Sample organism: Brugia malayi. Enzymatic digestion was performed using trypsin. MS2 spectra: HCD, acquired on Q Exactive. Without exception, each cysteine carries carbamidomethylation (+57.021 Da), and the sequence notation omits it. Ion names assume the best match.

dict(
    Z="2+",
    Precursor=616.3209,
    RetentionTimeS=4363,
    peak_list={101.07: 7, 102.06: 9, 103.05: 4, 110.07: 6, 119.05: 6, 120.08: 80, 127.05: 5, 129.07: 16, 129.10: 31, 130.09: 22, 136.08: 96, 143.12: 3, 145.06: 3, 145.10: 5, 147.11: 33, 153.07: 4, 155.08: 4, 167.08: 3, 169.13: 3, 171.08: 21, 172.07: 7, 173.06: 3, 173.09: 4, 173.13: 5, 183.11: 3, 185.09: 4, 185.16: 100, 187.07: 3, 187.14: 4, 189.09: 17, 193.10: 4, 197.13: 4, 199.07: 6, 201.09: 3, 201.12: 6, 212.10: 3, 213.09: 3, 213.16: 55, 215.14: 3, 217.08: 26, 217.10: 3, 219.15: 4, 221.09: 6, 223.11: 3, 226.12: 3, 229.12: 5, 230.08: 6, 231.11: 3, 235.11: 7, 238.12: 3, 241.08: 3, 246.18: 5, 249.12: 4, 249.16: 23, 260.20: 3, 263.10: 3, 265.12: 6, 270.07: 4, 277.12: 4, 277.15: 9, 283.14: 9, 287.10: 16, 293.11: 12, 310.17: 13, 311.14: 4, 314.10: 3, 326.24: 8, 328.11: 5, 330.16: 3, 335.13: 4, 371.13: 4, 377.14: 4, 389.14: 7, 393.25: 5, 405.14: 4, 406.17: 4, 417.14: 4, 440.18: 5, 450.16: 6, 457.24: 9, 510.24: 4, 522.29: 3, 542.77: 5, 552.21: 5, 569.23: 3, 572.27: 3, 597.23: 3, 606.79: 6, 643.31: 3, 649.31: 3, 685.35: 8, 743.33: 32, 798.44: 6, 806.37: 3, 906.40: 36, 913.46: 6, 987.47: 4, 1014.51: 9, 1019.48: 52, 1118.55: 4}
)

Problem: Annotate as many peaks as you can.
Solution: {"immonium F": 120.08, "y1-H2O": 129.10, "y1-NH3": 130.09, "immonium Y": 136.08, "y1": 147.11, "internal GN": 172.07, "a2": 185.16, "internal YG-CO": 193.10, "b2": 213.16, "internal YG": 221.09, "internal ND": 230.08, "internal DF-CO": 235.11, "internal LY-CO": 249.16, "internal DF": 263.10, "internal LY": 277.15, "internal FY-CO": 283.14, "internal GND": 287.10, "y2": 310.17, "internal FY": 311.14, "b3": 326.24, "internal YGN": 335.13, "internal NDF": 377.14, "internal YGND": 450.16, "y3": 457.24, "y8²⁺": 510.24, "y4": 572.27, "y6": 743.33, "y7": 906.40, "y8": 1019.48, "y9": 1118.55}

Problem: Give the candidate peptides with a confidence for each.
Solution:
1. LVLYGNDFYK (0.99)

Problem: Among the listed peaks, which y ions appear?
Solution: y1, y2, y3, y4, y6, y7, y8 and y9.

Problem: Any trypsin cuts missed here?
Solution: No, none.

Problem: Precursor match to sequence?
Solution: The calculated m/z comes out at 616.3215, for an error of -1.0 ppm.

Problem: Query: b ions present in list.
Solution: b2 and b3.